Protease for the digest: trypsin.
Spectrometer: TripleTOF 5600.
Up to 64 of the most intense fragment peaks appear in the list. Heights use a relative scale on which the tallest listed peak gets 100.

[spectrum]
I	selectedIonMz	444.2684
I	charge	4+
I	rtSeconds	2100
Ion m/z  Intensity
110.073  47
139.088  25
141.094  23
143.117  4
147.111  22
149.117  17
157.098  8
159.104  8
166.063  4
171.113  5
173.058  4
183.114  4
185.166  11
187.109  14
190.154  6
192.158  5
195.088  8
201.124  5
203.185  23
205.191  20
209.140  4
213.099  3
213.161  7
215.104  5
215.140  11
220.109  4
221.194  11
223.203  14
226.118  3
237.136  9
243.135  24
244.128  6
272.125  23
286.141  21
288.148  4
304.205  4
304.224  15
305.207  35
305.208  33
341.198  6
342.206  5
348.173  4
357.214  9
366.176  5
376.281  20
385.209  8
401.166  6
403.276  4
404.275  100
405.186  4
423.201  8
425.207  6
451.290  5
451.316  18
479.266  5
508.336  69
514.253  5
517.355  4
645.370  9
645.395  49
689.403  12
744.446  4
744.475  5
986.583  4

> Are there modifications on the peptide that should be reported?
Yes, report an iTRAQ 8-plex tag on the N-terminus and an iTRAQ 8-plex tag on K11.

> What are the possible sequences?
(itraq8)-VLGDVIEVHGK(itraq8) (confident, 99%)

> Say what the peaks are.
110.073	imm(H)
305.208	cleaved tag
366.176	internal-EVH
376.281	a1+
404.275	b1+
451.316	y1+
508.336	y2+
517.355	b2+
645.395	y3+
689.403	b4+
744.475	y4+
986.583	y6+

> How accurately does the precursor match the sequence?
Calculated m/z 444.2725 implies an error of -9.3 ppm.

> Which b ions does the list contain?
b1, b2 and b4.

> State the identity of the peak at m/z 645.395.
You are looking at y3+ at m/z 645.395, which corresponds to the last 3 residues (HGK), charge 1+.